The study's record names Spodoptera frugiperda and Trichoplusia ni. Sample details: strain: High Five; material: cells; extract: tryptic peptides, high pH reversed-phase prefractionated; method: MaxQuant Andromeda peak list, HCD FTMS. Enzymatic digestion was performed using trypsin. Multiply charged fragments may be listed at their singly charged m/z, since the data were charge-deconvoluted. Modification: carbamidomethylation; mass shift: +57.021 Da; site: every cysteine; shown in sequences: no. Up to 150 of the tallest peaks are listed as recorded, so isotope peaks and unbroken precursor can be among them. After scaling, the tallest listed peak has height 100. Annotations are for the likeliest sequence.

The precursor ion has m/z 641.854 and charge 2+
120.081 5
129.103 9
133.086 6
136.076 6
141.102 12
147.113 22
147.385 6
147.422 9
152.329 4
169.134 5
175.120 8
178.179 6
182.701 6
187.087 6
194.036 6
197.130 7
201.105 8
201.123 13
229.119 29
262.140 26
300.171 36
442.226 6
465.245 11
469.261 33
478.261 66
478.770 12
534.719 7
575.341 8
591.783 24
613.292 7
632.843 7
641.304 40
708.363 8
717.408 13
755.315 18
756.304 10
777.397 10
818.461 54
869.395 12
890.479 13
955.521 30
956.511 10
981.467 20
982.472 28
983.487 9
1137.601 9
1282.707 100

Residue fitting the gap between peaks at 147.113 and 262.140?
They sit 115.027 apart, and that matches aspartate (D) (residue mass 115.027).

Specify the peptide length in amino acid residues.
12 residues in total.

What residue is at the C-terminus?
Lysine (K).

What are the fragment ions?
129.103 is y1-H2O, 147.113 is y1, 201.123 is a2, 229.119 is b2, 262.140 is y2, 465.245 is b4, 469.261 is y9-H2O(2+), 478.261 is y9(2+), 575.341 is y5, 632.843 is prec-H2O(2+), 708.363 is b7, 717.408 is y7, 777.397 is b8-H2O, 818.461 is y8, 890.479 is b9-H2O, 955.521 is y9, 1282.707 is prec

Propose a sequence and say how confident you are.
1. DLVHTAASLLDK	near certain

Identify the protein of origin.
U5 small nuclear ribonucleoprotein 200 kDa helicase (LOC118278594, A0A9R0F426, Spodoptera frugiperda), residues 960 to 971; number of other genes with the same peptide: 3.

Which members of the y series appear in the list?
y1, y2, y5, y7, y8 and y9.

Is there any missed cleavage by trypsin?
Count: 0.